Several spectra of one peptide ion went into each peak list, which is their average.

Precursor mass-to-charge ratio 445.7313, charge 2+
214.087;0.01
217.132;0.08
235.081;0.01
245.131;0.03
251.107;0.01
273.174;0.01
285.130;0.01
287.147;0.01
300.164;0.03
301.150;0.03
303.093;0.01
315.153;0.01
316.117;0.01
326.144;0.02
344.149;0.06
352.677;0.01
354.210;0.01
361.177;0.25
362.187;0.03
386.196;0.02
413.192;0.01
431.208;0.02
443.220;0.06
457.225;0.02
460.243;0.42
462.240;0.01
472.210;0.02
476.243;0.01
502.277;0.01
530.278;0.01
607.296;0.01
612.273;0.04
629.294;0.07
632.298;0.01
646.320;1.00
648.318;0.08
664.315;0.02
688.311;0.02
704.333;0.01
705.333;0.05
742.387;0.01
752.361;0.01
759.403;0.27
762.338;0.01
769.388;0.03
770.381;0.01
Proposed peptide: MLWVGER (secure)
Elemental formula: C40H63N11O10S
Calculated monoisotopic mass: 889.4480 Da
Share of listed intensity explained: 81%
Bonds covered: 4 of 6
Order not fixed by the main ion series: G5-R7
Peak annotations: a2 (217.132); b2 (245.131); int. LW (300.164); y5-17^2 (315.153); y3-17 (344.149); y3 (361.177); b3-18 (413.192); b3 (431.208); y4-17 (443.220); y4 (460.243); int. WVGE (472.210); a4 (502.277); b4 (530.278); y5-17 (629.294); y5 (646.320); y6-17 (742.387); y6 (759.403)

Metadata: The sample was sourced from Zea mays. The spectra were recorded with CID fragmentation.